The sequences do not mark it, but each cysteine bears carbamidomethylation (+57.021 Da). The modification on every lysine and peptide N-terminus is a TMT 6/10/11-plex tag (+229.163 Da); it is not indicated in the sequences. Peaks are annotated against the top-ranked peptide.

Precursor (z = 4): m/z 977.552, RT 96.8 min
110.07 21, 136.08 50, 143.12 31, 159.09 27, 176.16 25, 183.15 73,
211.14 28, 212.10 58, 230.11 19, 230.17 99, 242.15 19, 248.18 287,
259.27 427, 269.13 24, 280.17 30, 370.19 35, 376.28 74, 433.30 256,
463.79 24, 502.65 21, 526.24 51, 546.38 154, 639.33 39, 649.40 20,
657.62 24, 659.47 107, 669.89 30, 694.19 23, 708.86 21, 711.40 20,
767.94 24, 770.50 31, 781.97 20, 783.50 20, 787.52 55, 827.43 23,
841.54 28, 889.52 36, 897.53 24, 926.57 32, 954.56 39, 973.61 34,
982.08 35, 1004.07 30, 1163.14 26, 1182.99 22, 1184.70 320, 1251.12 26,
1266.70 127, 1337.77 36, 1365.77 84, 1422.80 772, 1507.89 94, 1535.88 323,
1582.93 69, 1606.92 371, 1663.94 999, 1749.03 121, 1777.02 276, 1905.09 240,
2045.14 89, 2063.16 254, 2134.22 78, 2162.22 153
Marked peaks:
m/z 1663.94: b16
m/z 1422.80: b13
m/z 1606.92: b15
m/z 1535.88: b14
m/z 1184.70: y9
m/z 1777.02: b17
m/z 433.30: y2
m/z 2063.16: b20
m/z 1905.09: b18
m/z 546.38: y3
m/z 2162.22: b21
m/z 1266.70: b11
m/z 1749.03: a17
m/z 659.47: y4
m/z 230.17: intact tag
m/z 1507.89: a14
m/z 2045.14: b20-H2O
m/z 1365.77: b12
m/z 2134.22: a21
m/z 376.28: y1
m/z 183.15: IP-CO internal
m/z 1582.93: y13
m/z 212.10: PGG internal
m/z 787.52: y5
m/z 526.24: PGGWQ internal
m/z 136.08: imm. Y
m/z 954.56: b7
m/z 639.33: PGGWQL internal
m/z 1337.77: a12
m/z 973.61: y6
m/z 926.57: a7
m/z 770.50: y5-NH3
m/z 211.14: IP internal
m/z 159.09: imm. W
m/z 1163.14: b22++
m/z 230.11: QT internal
m/z 242.15: LQ internal
Shortlist:
  SSPRPSIPAGSVGIAGLQTGVYPISTPGGWQLIGK 99%
Modifications: only the fixed ones
Elemental formula: C172[13C]8H290N44[15N]2O50
Monoisotopic mass: 3906.1773 Da
Cleavages seen: 19 of 34
Taxon: Bacillus subtilis

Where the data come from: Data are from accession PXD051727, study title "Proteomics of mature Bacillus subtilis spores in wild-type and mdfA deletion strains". The origin of the sample is Bacillus subtilis PY79. Sample conditions: strain: PY79; material: mature spores; extract: high pH reversed-phase peptide fraction; fraction: 8. The peptides come from proteins digested with trypsin. MS used: Orbitrap Fusion.